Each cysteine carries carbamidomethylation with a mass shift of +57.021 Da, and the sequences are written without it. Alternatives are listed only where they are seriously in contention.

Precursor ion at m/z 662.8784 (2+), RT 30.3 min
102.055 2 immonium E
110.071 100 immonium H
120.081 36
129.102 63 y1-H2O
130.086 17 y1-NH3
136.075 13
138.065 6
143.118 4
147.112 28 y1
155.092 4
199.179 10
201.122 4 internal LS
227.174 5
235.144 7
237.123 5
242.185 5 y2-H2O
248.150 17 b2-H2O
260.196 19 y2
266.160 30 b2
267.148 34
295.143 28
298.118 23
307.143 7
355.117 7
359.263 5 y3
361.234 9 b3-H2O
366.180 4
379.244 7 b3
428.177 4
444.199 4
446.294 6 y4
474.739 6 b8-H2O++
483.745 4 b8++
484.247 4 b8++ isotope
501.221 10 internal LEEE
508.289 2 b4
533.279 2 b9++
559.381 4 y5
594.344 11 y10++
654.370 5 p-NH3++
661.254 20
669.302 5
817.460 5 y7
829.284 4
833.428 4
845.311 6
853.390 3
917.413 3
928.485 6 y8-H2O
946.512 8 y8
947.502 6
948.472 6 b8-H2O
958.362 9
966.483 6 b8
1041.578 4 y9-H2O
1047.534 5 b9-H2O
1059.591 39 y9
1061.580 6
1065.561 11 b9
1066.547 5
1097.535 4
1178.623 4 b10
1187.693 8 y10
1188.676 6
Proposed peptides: {"HKLEEELSVLK": "99%"}
Modifications: none
Molecular formula: C59H101N15O19
Error: +1.8 ppm
Matched intensity: 62%
Bonds covered: 9 of 10
From protein: Golgin subfamily A member 4 (GOLGA4, Q13439)
Protein's organism: Homo sapiens
Neutral mass: 1323.742 Da

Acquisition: The biological source of the sample is Homo sapiens. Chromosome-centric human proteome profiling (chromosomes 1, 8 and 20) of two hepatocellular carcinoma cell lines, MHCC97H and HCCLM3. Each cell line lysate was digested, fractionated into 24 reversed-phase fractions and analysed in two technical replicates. Sample conditions: run type: fraction series; strain: HCCLM3; material: cells; health: hepatocellular carcinoma; method: Q Exactive, data-dependent LC-MS/MS. Ions fragmented via HCD.